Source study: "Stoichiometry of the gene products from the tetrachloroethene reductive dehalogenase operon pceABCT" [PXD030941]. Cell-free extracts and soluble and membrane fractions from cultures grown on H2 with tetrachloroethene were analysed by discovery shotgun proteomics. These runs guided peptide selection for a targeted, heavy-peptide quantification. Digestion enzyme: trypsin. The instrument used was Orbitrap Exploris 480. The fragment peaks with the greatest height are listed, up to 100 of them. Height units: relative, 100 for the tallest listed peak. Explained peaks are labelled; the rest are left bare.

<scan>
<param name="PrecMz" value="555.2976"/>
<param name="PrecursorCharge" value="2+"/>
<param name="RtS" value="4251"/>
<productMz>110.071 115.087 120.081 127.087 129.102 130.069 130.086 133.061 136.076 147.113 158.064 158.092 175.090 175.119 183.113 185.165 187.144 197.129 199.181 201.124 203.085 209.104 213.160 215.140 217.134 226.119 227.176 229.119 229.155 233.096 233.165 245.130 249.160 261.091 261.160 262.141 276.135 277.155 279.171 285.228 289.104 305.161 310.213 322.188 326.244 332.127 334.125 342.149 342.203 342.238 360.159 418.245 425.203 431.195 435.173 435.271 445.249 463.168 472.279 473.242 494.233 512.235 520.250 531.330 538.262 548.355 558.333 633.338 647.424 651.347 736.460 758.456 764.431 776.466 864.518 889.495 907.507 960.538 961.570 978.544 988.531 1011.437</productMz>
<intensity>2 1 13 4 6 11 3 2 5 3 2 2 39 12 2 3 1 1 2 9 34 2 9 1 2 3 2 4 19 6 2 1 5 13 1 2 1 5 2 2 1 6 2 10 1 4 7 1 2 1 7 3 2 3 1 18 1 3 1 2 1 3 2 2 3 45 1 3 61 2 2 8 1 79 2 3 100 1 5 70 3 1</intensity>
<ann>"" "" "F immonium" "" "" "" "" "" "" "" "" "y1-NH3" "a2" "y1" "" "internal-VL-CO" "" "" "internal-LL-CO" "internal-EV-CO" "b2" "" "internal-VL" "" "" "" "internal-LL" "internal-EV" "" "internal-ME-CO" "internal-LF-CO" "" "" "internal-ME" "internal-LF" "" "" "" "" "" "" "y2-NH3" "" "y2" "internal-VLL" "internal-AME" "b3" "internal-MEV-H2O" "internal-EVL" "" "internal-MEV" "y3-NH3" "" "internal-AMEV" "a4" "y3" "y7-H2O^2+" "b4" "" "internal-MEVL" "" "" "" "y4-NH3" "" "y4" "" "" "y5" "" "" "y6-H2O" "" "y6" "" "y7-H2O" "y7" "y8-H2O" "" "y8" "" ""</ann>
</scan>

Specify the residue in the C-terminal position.
R (arginine).

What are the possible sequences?
MAMEVLLFR
Reliability: 99%

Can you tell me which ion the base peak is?
The ion y7 accounts for m/z 907.507: the last 7 residues (MEVLLFR), charge 1+.

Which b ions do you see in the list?
b2, b3 and b4.

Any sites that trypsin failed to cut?
The peptide contains none.